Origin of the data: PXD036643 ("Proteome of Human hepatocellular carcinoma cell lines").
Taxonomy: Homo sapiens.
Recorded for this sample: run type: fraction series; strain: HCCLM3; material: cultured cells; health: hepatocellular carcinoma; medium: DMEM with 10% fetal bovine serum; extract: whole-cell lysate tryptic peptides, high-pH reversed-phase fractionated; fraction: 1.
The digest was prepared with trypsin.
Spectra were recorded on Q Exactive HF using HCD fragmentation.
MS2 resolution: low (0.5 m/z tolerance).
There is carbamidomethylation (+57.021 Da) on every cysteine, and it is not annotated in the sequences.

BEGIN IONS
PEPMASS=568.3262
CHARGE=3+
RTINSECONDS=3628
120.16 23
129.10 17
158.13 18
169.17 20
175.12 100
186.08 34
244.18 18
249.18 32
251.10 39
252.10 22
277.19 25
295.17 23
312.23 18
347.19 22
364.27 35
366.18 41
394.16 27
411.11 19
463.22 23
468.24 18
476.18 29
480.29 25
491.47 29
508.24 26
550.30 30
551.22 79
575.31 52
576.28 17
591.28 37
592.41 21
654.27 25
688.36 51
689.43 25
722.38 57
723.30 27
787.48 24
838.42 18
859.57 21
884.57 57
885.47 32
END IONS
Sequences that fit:
1. LHLVQMPPVIVETAR (confident)
Modified residues: none
Chemical formula: C77H131N21O20S
Error: -1.9 ppm
Matched intensity: 58%
Bonds covered: 12 of 14
Protein: Phosphatidylinositol 4-kinase type 2-alpha (PI4K2A, Q9BTU6)
Position in protein: 441-455
Measured neutral mass: 1701.957 Da
Stretches of unproven order: L1-H2, T13-A14
Fragment ions: {"y1-NH3+": 158.13, "y1+": 175.12, "b2+": 251.10, "y3+": 347.19, "b3+": 364.27, "y7++": 394.16, "b4+": 463.22, "y4+": 476.18, "y9++": 491.47, "b9++": 508.24, "y5+": 575.31, "y5+ isotope": 576.28, "b5+": 591.28, "y6+": 688.36, "y6+ isotope": 689.43, "b6+": 722.38, "b6+ isotope": 723.30, "y7+": 787.48, "y8+": 884.57, "y8+ isotope": 885.47}